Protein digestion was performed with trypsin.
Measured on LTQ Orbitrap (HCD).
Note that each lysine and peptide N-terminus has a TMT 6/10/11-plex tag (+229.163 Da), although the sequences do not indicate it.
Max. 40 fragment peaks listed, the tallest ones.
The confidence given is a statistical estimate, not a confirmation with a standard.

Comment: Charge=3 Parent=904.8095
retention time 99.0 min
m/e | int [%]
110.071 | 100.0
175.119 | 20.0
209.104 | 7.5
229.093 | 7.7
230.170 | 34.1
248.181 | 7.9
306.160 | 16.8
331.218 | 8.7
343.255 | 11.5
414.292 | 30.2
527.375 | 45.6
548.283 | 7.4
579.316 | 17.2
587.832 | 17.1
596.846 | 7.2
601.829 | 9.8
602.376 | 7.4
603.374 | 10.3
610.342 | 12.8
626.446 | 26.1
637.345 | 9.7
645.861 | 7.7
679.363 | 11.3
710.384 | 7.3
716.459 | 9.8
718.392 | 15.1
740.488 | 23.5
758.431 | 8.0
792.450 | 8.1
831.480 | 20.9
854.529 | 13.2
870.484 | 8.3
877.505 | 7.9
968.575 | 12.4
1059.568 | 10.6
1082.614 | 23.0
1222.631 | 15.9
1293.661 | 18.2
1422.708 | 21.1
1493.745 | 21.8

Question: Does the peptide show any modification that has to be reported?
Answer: No, there is none to report.

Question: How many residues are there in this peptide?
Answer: Residue count: 22.

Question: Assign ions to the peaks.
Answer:
| m/z | ion |
|---|---|
| 175.12 | y1 |
| 306.16 | y2 |
| 548.28 | y4 |
| 718.39 | y6 |
| 831.48 | y7 |
| 1059.57 | y9 |
| 1222.63 | y10 |
| 1293.66 | y11 |
| 1422.71 | y12 |
| 1493.75 | y13 |
| 343.26 | b1 |
| 414.29 | b2 |
| 527.38 | b3 |
| 626.45 | b4 |
| 740.49 | b5 |
| 854.53 | b6 |
| 968.58 | b7 |
| 1082.61 | b8 |
| 610.34 | b9^2+ |
| 645.86 | b10^2+ |
| 710.38 | b11^2+ |
| 601.83 | b9-NH3^2+ |
| 637.35 | b10-NH3^2+ |
| 209.10 | int(HA) |
| 229.09 | int(NN) |
| 110.07 | imm H |
| 230.17 | cleaved tag |

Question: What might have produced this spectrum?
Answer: LALVNNNNHAEAYNNLAVLEMR [99%]

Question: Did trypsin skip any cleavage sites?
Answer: None were missed.

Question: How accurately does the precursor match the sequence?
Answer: A theoretical m/z of 904.8078 puts the error at +1.9 ppm.